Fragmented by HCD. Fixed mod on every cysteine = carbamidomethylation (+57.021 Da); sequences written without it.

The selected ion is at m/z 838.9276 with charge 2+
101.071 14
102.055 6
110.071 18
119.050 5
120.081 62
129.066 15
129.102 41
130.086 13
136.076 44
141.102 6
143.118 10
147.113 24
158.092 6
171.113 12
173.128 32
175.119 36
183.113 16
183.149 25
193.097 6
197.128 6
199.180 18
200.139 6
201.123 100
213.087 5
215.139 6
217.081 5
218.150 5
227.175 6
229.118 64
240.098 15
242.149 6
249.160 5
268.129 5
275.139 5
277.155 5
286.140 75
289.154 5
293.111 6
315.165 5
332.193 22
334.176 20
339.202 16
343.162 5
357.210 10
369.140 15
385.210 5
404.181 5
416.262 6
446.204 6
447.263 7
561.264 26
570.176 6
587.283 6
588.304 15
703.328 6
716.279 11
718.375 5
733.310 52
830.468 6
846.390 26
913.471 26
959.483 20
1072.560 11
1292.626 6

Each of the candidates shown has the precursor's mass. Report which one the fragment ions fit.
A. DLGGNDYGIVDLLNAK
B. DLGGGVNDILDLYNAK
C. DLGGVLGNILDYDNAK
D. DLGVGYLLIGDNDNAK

D: DLGVGYLLIGDNDNAK. Number of matched b and y ions: 6 for A, 6 for B, 6 for C and 12 for D.

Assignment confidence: 0.99
Fragment ions: 201.123 = a2 | 286.140 = b3 | 229.118 = b2 | 733.310 = y7 | 136.076 = imm Y | 129.102 = y1-H2O | 561.264 = y5 | 846.390 = y8 | 147.113 = y1 | 332.193 = y3 | 334.176 = GYL internal | 959.483 = y9 | 199.180 = LL-CO internal | 130.086 = y1-NH3 | 171.113 = LG internal | 1072.560 = y10 | 716.279 = y7-NH3 | 143.118 = LG-CO internal | 357.210 = a4 | 447.263 = GYLL internal | 227.175 = LL internal | 587.283 = b6-H2O | 200.139 = y2-H2O | 277.155 = YL internal | 249.160 = YL-CO internal | 315.165 = y3-NH3 | 385.210 = b4 | 268.129 = b3-H2O | 218.150 = y2 | 718.375 = b7